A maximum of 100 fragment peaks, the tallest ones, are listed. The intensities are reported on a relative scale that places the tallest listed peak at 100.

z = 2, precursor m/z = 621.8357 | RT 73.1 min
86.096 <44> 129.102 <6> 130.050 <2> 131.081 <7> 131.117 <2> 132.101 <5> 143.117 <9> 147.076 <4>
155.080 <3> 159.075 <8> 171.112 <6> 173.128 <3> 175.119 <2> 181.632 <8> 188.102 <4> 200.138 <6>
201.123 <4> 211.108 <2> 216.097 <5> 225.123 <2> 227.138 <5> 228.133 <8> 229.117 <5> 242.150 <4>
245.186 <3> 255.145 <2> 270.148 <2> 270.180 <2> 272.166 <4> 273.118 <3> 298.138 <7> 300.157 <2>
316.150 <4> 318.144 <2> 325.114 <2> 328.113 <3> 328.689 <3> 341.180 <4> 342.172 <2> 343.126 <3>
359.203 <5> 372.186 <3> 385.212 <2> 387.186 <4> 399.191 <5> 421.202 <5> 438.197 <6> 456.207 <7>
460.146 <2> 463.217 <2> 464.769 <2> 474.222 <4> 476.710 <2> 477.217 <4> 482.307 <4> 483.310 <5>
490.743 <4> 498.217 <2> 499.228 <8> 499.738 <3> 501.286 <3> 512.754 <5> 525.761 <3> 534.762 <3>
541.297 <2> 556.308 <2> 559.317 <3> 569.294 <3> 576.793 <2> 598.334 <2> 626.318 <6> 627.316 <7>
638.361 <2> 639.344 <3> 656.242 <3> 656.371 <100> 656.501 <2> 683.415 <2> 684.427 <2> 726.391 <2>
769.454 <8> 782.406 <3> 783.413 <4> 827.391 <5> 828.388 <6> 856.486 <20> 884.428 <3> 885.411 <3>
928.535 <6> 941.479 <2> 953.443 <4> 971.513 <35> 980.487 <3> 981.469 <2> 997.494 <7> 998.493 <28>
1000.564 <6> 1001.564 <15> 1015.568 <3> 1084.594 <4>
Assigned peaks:
| m/z | ion |
|---|---|
| 175.119 | y1 +R |
| 272.166 | y2 +P |
| 359.203 | y3 +S |
| 559.317 | y5 +SL |
| 656.371 | y6 +P |
| 328.689 | y6^2 |
| 769.454 | y7 +L |
| 856.486 | y8 +S |
| 1084.594 | y10 +ID |
| 159.075 | b2 +SA |
| 387.186 | b4 +ID |
| 474.222 | b5 +S |
| 971.513 | b10 |
| 255.145 | y2-NH3 |
| 342.172 | y3-NH3 |
| 638.361 | y6-H2O |
| 639.344 | y6-NH3 |
| 456.207 | b5-H2O |
| 569.294 | b6-H2O |
| 131.081 | a2 |
| 173.128 | SL-CO internal |
| 201.123 | SL internal |
| 229.117 | ID internal |
| 298.138 | IDS-H2O internal |
| 300.157 | AID internal |
| 316.150 | IDS internal |
| 86.096 | Imm-L/I |
Match: SAIDSLPSLSPR
How sure: near certain
Modified residues: none; Precursor mass error: -3.8 ppm; Backbone bonds with an ion: 8 of 11; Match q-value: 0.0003; Order taken from the database: S1-A2, I3-D4, S8-L9

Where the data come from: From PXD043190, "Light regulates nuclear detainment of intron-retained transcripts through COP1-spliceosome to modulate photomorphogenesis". Material from Arabidopsis thaliana was analysed. The sample: genotype: DCS2 overexpression (YFP tag); treatment: immunoprecipitation bait DCS2 (YFP tag). Peptides were produced with trypsin as the protease. Instrument: Orbitrap Fusion, HCD.